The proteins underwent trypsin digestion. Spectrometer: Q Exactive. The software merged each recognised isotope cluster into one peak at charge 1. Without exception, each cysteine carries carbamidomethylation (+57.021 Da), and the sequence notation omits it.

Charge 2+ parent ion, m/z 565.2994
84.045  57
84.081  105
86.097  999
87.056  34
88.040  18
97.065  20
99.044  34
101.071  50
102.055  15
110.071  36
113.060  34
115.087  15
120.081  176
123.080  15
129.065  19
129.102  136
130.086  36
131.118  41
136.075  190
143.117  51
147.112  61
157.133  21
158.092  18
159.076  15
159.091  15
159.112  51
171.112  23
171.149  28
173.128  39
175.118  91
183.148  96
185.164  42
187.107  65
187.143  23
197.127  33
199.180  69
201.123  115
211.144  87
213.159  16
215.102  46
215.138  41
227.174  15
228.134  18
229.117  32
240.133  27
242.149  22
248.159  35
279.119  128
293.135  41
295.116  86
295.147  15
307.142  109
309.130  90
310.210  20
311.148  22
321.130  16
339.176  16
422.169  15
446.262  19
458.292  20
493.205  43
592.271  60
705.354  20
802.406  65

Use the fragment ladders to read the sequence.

For the precursor at m/z 565.2994 in charge state 2+, the neutral mass is 1128.584 Da.

y series (read from the C-terminus; start 19.018, water plus a proton):
y1 147.112: +128.094 = K
y2 307.142: +160.030 = C(+57.02)
y3 422.169: +115.027 = D
y4 493.205: +71.036 = A
y5 592.271: +99.066 = V
y6 705.354: +113.083 = L/I
y7 802.406: +97.052 = P
Gap from the last y ion to MH+: 327.19 = a gap (residues unknown)

The steps fix <gap 327.19>PLVADCK, where a mass stands for residues that they leave open. L = Leu or Ile.

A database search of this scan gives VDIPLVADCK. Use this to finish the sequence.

327.19 Da is VDI, whose residues add up to 327.179.
Calculated mass 1128.585 Da; observed 1128.584 Da.

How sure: 99%
Fragment assignments:
84.081 → imm. K-NH3
86.097 → imm. L/I
88.040 → imm. D
129.102 → y1-H2O
130.086 → y1-NH3
147.112 → y1
187.107 → a2
215.102 → b2
307.142 → y2
310.210 → int PLV
422.169 → y3
493.205 → y4
592.271 → y5
705.354 → y6
802.406 → y7